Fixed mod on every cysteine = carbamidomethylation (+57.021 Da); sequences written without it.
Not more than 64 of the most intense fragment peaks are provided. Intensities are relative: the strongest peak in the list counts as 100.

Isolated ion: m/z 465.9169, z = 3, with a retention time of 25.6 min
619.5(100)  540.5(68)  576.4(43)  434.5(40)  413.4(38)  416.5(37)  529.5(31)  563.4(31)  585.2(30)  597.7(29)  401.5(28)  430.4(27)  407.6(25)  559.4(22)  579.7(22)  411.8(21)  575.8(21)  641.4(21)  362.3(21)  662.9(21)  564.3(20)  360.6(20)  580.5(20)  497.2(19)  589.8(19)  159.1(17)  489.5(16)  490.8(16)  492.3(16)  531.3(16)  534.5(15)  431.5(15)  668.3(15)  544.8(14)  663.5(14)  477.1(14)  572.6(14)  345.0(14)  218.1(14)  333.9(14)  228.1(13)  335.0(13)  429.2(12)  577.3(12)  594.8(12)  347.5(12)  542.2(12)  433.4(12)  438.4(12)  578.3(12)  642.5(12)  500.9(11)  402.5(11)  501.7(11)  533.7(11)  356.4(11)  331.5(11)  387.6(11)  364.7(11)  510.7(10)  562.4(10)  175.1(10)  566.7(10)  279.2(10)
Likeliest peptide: ASSAHFEHIVVAK
Confidence: 0.99
Runners-up: -
Calculated mass: 1394.7306 Da | Mass error: -1.3 ppm | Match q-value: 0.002 | Residues whose order the peaks leave open: S3-E7, A12-K13
Marked peaks: y2 or a3 (218.1), y6++ (333.9), y11+++ (413.4), y4 (416.5), b8++ (434.5), b9++ (490.8), y5 (529.5), y9++ or b10++ (540.5), b11++ (589.8), y11++ (619.5), y12++ (662.9)

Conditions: Sample organism: Sus scrofa domesticus. The sample: strain: Pietrain; material: epididymal spermatozoa; health: mature fertile; fraction: gel band 19; extract: SDS extraction, SDS-PAGE in-gel tryptic digest. Protease: trypsin. The fragmentation method was CID, and the measurements were made on LTQ Orbitrap Velos. Fragment m/z values are accurate only to about 0.5.